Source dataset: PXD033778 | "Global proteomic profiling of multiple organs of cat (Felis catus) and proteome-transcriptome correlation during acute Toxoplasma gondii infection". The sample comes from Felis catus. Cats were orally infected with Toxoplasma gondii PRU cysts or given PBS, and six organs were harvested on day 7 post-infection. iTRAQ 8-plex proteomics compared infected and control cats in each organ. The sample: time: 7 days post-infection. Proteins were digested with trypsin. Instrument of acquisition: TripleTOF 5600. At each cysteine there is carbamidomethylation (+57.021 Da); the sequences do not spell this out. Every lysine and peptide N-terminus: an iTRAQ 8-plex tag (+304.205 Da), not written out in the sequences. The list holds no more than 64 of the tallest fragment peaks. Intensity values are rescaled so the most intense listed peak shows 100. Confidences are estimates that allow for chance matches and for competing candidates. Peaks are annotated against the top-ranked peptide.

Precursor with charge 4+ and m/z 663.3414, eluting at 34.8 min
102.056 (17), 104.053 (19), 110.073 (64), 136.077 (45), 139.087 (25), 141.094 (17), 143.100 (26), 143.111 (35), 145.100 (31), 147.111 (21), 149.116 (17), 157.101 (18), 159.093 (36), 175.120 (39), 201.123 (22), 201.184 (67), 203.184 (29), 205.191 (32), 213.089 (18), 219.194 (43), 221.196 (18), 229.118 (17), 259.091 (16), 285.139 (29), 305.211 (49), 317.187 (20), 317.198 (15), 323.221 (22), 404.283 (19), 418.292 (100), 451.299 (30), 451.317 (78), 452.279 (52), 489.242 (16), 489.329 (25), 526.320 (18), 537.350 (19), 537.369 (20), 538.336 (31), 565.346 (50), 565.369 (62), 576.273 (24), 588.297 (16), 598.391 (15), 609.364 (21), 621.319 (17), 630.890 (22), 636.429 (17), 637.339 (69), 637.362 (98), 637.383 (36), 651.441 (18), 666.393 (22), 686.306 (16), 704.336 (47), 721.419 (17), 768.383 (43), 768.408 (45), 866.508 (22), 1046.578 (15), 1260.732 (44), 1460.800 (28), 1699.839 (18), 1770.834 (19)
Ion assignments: 102.056 immonium E | 175.120 y1 | 305.211 whole tag | 317.198 y3 | 489.242 y5 | 576.273 y6 | 666.393 b9 2+ | 704.336 y8 | 1260.732 b8 | 1460.800 b10
Assignment: RLTTIIEEAEAAGGTEGASGDAAR
Match probability: 0.90
Molecular formula: C102[13C]7H184N33[15N]O42
Calculated mass: 2649.3513 Da
Precursor error: -5.6 ppm
Bond coverage: 8 of 23
Protein match: Epiplakin 1 (EPPK1, A0ABI7VST6)